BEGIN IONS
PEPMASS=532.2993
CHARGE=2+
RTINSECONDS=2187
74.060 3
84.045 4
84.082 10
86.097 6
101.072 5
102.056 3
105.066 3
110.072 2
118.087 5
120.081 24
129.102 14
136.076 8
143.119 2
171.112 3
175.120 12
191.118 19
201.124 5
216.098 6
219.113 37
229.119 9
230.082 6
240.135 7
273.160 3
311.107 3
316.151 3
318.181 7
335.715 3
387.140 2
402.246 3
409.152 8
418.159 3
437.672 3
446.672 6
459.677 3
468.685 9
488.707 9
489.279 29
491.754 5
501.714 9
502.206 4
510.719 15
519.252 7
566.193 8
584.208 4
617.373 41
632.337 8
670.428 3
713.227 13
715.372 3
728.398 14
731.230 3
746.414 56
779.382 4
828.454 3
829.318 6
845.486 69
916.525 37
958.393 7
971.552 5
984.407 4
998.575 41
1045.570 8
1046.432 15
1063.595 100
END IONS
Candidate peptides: {"FAVEKSINR": "almost certain"}
Elemental formula: C47H78N14O14
Precursor mass error: +1.7 ppm
Intensity explained: 62%
Backbone bonds with an ion: 7 of 8
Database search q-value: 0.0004
From protein: Protein odr-4 homolog (ODR4, Q5SWX8)
Residues the ladder does not order: I7-N8
Annotation:
* 84.05 = imm. E-H2O
* 84.08 = imm. K-NH3
* 86.10 = imm. L/I
* 102.06 = imm. E
* 120.08 = imm. F
* 143.12 = internal AV-CO
* 171.11 = internal AV
* 175.12 = y1
* 191.12 = a2
* 201.12 = internal SI
* 219.11 = b2
* 229.12 = internal VE
* 318.18 = b3
* 402.25 = y3
* 489.28 = y4
* 617.37 = y5
* 746.41 = y6
* 828.45 = y7-NH3
* 845.49 = y7
* 916.53 = y8
* 1063.60 = prec

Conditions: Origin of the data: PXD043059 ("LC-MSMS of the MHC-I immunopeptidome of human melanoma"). Species: Homo sapiens. These peptides were analyzed without prior protease digestion. Acquisition was done on orbitrap.